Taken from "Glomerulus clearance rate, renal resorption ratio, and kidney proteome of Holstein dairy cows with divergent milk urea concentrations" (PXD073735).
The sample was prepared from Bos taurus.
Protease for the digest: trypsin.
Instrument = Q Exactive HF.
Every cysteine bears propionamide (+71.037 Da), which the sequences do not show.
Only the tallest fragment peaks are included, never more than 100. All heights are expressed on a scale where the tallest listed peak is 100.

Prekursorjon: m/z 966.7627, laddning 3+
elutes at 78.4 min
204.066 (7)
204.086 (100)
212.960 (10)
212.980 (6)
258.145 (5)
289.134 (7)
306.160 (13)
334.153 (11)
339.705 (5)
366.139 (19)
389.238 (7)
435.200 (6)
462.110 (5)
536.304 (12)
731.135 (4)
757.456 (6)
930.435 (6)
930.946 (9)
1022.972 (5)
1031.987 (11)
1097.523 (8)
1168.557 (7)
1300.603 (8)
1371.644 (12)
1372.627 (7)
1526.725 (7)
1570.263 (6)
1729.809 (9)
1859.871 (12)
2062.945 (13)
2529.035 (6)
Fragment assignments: HexNAc oxonium 204.086; y2-H2O 258.145; a2 306.160; b2 334.153; HexHexNAc oxonium 366.139; y3 389.238; b3 435.200; y4 536.304; Y0++ 930.435; Y1++ 1031.987; y9 1097.523; y10 1168.557; y14 1526.725; Y0 1859.871; Y1 2062.945
Match: WFTSGLASNSSWFLEK carrying about 1038 Da of N-glycan of unsettled composition
Reliability: 0.90